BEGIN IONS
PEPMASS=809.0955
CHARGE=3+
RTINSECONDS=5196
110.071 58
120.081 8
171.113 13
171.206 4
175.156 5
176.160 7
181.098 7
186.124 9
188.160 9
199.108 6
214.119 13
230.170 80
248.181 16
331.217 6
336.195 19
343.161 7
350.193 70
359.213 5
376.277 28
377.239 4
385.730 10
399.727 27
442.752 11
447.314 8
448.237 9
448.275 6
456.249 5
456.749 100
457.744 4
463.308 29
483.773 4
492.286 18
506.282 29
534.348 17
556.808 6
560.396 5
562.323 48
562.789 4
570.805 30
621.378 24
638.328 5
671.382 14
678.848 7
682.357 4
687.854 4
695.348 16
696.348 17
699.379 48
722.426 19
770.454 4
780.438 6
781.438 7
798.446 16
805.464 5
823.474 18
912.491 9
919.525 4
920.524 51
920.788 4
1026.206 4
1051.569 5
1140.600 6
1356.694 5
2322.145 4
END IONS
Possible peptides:
- [TMT6plex]-FANHVNVEFSMPTTSASK[TMT6plex]: 99%
Modified residues: a TMT 6/10/11-plex tag on the N-terminus and a TMT 6/10/11-plex tag on K18
Formula: C102[13C]8H171N25[15N]2O32S
Protein match: Stonin-2 (STON2, Q8WXE9)
Location: 827-844
Observed mass: 2424.265 Da
Marked peaks:
376.277  y1
463.308  y2
534.348  y3
621.378  y4
722.426  y5
823.474  y6
920.524  y7
1051.569  y8
377.239  b1
448.275  b2
562.323  b3
699.379  b4
350.193  b4 2+
798.446  b5
399.727  b5 2+
912.491  b6
456.749  b6 2+
506.282  b7 2+
1140.600  b8
570.805  b8 2+
687.854  b10 2+
805.464  y6-H2O
682.357  b4-NH3
780.438  b5-H2O
448.237  b6-NH3 2+
1356.694  b10-H2O
678.848  b10-H2O 2+
671.382  a4
770.454  a5
171.113  int(PT-CO)
181.098  int(PT-H2O)
186.124  int(VN-CO)
199.108  int(PT)
214.119  int(VN)
343.161  int(NVE)
110.071  imm H
120.081  imm F
230.170  cleaved tag

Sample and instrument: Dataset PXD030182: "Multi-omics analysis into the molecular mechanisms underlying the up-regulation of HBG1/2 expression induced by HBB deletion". Species of origin: Homo sapiens. Recorded for this sample: strain: HUDEP2; material: cells; mixed conditions: wild type and HBB knockout. Digestion of the proteins employed trypsin. Fragmentation by HCD; spectra measured on LTQ Orbitrap.